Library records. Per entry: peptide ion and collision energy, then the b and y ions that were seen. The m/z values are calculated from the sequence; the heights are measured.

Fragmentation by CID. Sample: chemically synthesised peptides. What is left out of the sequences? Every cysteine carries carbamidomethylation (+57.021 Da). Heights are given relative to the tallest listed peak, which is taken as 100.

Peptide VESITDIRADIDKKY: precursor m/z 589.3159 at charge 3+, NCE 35
mz 182.081 abund 1 y1+ / mz 219.639 abund 1 y3++ / mz 229.118 abund 11 b2+ / mz 277.153 abund 1 y4++ / mz 310.176 abund 2 y2+ / mz 316.150 abund 1 b3+ / mz 333.695 abund 1 y5++ / mz 391.208 abund 1 y6++
mz 426.727 abund 1 y7++ / mz 429.234 abund 1 b4+ / mz 438.271 abund 6 y3+ / mz 493.269 abund 1 b9++ / mz 504.777 abund 1 y8++ / mz 530.282 abund 1 b5+ / mz 550.783 abund 2 b10++ / mz 553.298 abund 2 y4+
mz 561.319 abund 28 y9++ / mz 607.325 abund 1 b11++ / mz 618.833 abund 4 y10++ / mz 645.309 abund 3 b6+ / mz 664.838 abund 3 b12++ / mz 666.382 abund 2 y5+ / mz 669.357 abund 21 y11++ / mz 725.899 abund 7 y12++
mz 728.886 abund 1 b13++ / mz 758.393 abund 1 b7+ / mz 769.415 abund 100 y13++ / mz 781.409 abund 1 y6+ / mz 792.933 abund 7 b14++ / mz 833.936 abund 18 y14++ / mz 852.446 abund 1 y7+ / mz 914.494 abund 1 b8+
mz 985.531 abund 1 b9+ / mz 1008.547 abund 1 y8+ / mz 1100.558 abund 3 b10+ / mz 1121.631 abund 1 y9+ / mz 1213.642 abund 1 b11+ / mz 1328.669 abund 1 b12+

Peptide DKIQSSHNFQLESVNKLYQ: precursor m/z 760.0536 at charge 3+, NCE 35
mz 243.140 abund 1 b4++ / mz 244.129 abund 1 b2+ / mz 276.163 abund 1 y4++ / mz 310.140 abund 6 y2+ / mz 330.172 abund 1 b6++ / mz 333.184 abund 1 y5++ / mz 357.213 abund 1 b3+ / mz 398.701 abund 1 b7++
mz 423.224 abund 1 y3+ / mz 426.235 abund 1 y7++ / mz 455.723 abund 2 b8++ / mz 485.272 abund 1 b4+ / mz 490.756 abund 1 y8++ / mz 529.257 abund 3 b9++ / mz 547.298 abund 1 y9++ / mz 551.319 abund 2 y4+
mz 572.304 abund 1 b5+ / mz 593.286 abund 6 b10++ / mz 611.327 abund 1 y10++ / mz 649.828 abund 18 b11++ / mz 659.336 abund 2 b6+ / mz 665.362 abund 11 y5+ / mz 714.349 abund 22 b12++ / mz 741.883 abund 3 y12++
mz 757.865 abund 1 b13++ / mz 764.430 abund 3 y6+ / mz 796.395 abund 2 b7+ / mz 807.400 abund 9 b14++ / mz 810.412 abund 1 y13++ / mz 851.462 abund 16 y7+ / mz 853.928 abund 3 y14++ / mz 864.421 abund 5 b15++
mz 897.444 abund 5 y15++ / mz 910.438 abund 2 b8+ / mz 928.469 abund 10 b16++ / mz 961.474 abund 4 y16++ / mz 980.505 abund 13 y8+ / mz 985.010 abund 46 b17++ / mz 1018.016 abund 11 y17++ / mz 1057.506 abund 8 b9+
mz 1066.542 abund 100 b18++ / mz 1093.589 abund 9 y9+ / mz 1185.565 abund 2 b10+ / mz 1221.647 abund 1 y10+ / mz 1298.649 abund 1 b11+ / mz 1368.716 abund 1 y11+ / mz 1427.691 abund 1 b12+ / mz 1482.759 abund 1 y12+
mz 1514.723 abund 1 b13+ / mz 1613.792 abund 1 b14+ / mz 1727.835 abund 1 b15+ / mz 1793.882 abund 1 y15+ / mz 1855.930 abund 1 b16+

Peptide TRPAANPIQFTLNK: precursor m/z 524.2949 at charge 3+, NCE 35
mz 178.108 abund 1 b3++ / mz 238.147 abund 1 y4++ / mz 249.145 abund 1 b5++ / mz 258.156 abund 1 b2+ / mz 261.156 abund 2 y2+ / mz 306.167 abund 4 b6++ / mz 311.682 abund 1 y5++ / mz 354.693 abund 39 b7++
mz 374.240 abund 3 y3+ / mz 375.711 abund 8 y6++ / mz 411.235 abund 92 b8++ / mz 426.246 abund 1 b4+ / mz 432.253 abund 1 y7++ / mz 475.264 abund 27 b9++ / mz 475.287 abund 27 y4+ / mz 480.779 abund 24 y8++
mz 497.283 abund 3 b5+ / mz 537.801 abund 2 y9++ / mz 548.799 abund 8 b10++ / mz 599.322 abund 5 b11++ / mz 608.838 abund 1 y11++ / mz 611.326 abund 29 b6+ / mz 622.356 abund 21 y5+ / mz 655.864 abund 4 b12++
mz 657.364 abund 2 y12++ / mz 708.379 abund 1 b7+ / mz 712.886 abund 9 b13++ / mz 735.415 abund 1 y13++ / mz 750.414 abund 100 y6+ / mz 821.463 abund 5 b8+ / mz 863.499 abund 1 y7+ / mz 949.521 abund 1 b9+
mz 960.551 abund 2 y8+ / mz 1074.594 abund 1 y9+ / mz 1096.590 abund 1 b10+

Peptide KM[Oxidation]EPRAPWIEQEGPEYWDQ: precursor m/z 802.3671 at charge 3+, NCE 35
mz 262.103 abund 7 y2+ / mz 276.138 abund 1 b2+ / mz 329.671 abund 1 b5++ / mz 365.189 abund 1 b6++ / mz 405.180 abund 1 b3+ / mz 413.716 abund 1 b7++ / mz 448.183 abund 7 y3+ / mz 502.233 abund 1 b4+
mz 506.755 abund 9 b8++ / mz 563.297 abund 20 b9++ / mz 611.246 abund 8 y4+ / mz 627.819 abund 15 b10++ / mz 658.334 abund 1 b5+ / mz 691.848 abund 9 b11++ / mz 729.371 abund 2 b6+ / mz 740.289 abund 1 y5+
mz 756.369 abund 38 b12++ / mz 784.880 abund 14 b13++ / mz 826.424 abund 1 b7+ / mz 833.406 abund 2 b14++ / mz 837.341 abund 6 y6+ / mz 894.363 abund 15 y7+ / mz 897.928 abund 40 b15++ / mz 952.434 abund 1 y15++
mz 979.459 abund 76 b16++ / mz 1000.961 abund 3 y16++ / mz 1012.503 abund 1 b8+ / mz 1023.405 abund 5 y8+ / mz 1065.482 abund 2 y17++ / mz 1072.499 abund 100 b17++ / mz 1125.587 abund 1 b9+ / mz 1130.012 abund 74 b18++
mz 1139.000 abund 1 y18++ / mz 1151.464 abund 5 y9+ / mz 1254.630 abund 1 b10+ / mz 1280.507 abund 8 y10+ / mz 1393.591 abund 3 y11+ / mz 1568.753 abund 1 b13+ / mz 1676.723 abund 1 y13+ / mz 1747.760 abund 1 y14+

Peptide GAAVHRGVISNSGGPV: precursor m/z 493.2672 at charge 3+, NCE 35
mz 200.103 abund 1 b3+ / mz 215.139 abund 9 y2+ / mz 272.160 abund 2 y3+ / mz 296.669 abund 1 b6++ / mz 299.171 abund 1 b4+ / mz 325.180 abund 1 b7++ / mz 329.182 abund 1 y4+ / mz 374.714 abund 1 b8++
mz 416.214 abund 1 y5+ / mz 431.256 abund 1 b9++ / mz 436.230 abund 1 b5+ / mz 474.772 abund 1 b10++ / mz 521.786 abund 1 y11++ / mz 530.257 abund 1 y6+ / mz 531.794 abund 2 b11++ / mz 575.310 abund 2 b12++
mz 590.315 abund 1 y12++ / mz 592.331 abund 1 b6+ / mz 603.821 abund 5 b13++ / mz 617.289 abund 1 y7+ / mz 632.331 abund 100 b14++ / mz 639.849 abund 1 y13++ / mz 649.353 abund 1 b7+ / mz 675.368 abund 1 y14++
mz 680.858 abund 2 b15++ / mz 730.373 abund 1 y8+ / mz 748.421 abund 1 b8+ / mz 829.441 abund 1 y9+ / mz 861.505 abund 1 b9+ / mz 886.463 abund 1 y10+

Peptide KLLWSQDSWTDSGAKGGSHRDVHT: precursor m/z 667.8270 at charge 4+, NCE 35
mz 209.778 abund 1 y5+++ / mz 236.114 abund 1 y4++ / mz 242.186 abund 2 b2+ / mz 255.465 abund 3 y6+++ / mz 257.124 abund 2 y2+ / mz 271.178 abund 2 b4++ / mz 284.475 abund 2 y7+++ / mz 303.483 abund 1 y8+++
mz 314.164 abund 3 y5++ / mz 314.694 abund 3 b5++ / mz 322.490 abund 1 y9+++ / mz 355.270 abund 6 b3+ / mz 356.193 abund 11 y3+ / mz 365.188 abund 2 y10+++ / mz 388.867 abund 6 y11+++ / mz 407.874 abund 3 y12+++
mz 426.210 abund 4 y7++ / mz 436.237 abund 2 b7++ / mz 436.885 abund 10 y13+++ / mz 471.220 abund 8 y4+ / mz 475.227 abund 9 y14+++ / mz 483.231 abund 5 y9++ / mz 508.910 abund 7 y15+++ / mz 541.350 abund 18 b4+
mz 547.279 abund 7 y10++ / mz 568.618 abund 12 b15+++ / mz 582.797 abund 9 y11++ / mz 587.625 abund 7 b16+++ / mz 606.632 abund 20 b17+++ / mz 611.308 abund 18 y12++ / mz 623.317 abund 32 b10++ / mz 627.321 abund 18 y5+
mz 635.643 abund 24 b18+++ / mz 638.289 abund 52 y18+++ / mz 654.824 abund 36 y13++ / mz 681.329 abund 7 b19+++ / mz 709.986 abund 8 y20+++ / mz 712.337 abund 33 y14++ / mz 724.346 abund 3 b12++ / mz 733.363 abund 6 b20+++
mz 752.857 abund 8 b13++ / mz 756.440 abund 8 b6+ / mz 762.861 abund 45 y15++ / mz 772.013 abund 100 y21+++ / mz 788.376 abund 1 b14++ / mz 809.707 abund 15 y22+++ / mz 847.402 abund 18 y23+++ / mz 850.414 abund 24 b23+++
mz 851.412 abund 13 y7+ / mz 852.423 abund 5 b15++ / mz 855.901 abund 15 y16++ / mz 871.467 abund 9 b7+ / mz 880.934 abund 6 b16++ / mz 908.433 abund 3 y8+ / mz 909.444 abund 3 b17++ / mz 952.961 abund 3 b18++
mz 956.930 abund 9 y18++ / mz 958.499 abund 13 b8+ / mz 965.455 abund 3 y9+ / mz 1020.960 abund 1 y19++ / mz 1021.490 abund 2 b19++ / mz 1093.550 abund 4 y10+ / mz 1099.541 abund 1 b20++ / mz 1144.579 abund 6 b9+
mz 1157.515 abund 4 y21++ / mz 1164.587 abund 1 y11+ / mz 1206.588 abund 3 b22++ / mz 1221.608 abund 1 y12+ / mz 1245.626 abund 1 b10+ / mz 1270.599 abund 1 y23++ / mz 1360.653 abund 2 b11+ / mz 1447.685 abund 1 b12+